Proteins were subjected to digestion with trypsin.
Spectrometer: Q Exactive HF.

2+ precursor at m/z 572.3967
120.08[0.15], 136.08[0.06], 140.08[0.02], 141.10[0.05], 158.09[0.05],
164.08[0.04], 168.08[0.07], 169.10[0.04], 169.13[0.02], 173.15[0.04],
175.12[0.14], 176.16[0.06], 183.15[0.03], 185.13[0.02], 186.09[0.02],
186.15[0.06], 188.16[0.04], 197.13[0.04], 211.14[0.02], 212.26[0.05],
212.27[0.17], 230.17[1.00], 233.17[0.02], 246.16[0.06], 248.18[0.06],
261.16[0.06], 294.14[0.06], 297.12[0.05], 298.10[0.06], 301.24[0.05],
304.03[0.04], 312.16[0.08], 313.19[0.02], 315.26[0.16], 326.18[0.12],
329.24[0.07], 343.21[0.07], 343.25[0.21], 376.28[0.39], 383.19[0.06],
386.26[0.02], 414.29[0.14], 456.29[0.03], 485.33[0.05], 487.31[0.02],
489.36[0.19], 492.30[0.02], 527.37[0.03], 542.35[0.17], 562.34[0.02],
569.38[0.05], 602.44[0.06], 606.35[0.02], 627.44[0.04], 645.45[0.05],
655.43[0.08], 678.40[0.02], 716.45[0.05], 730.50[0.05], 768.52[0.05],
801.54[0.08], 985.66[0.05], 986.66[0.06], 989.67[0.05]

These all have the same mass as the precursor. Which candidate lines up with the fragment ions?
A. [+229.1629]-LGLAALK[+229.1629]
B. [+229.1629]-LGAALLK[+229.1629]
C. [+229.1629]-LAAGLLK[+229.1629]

Best fit: C

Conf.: confident, 99%
Ions assigned: cleaved tag (230.17), int AAGL (313.19), a1+ (315.26), b1+ (343.25), y1+ (376.28), b2+ (414.29), b3+ (485.33), y2+ (489.36), b4+ (542.35), y3+ (602.44), a5+ (627.44), b5+ (655.43), y5+ (730.50), b6+ (768.52), y6+ (801.54)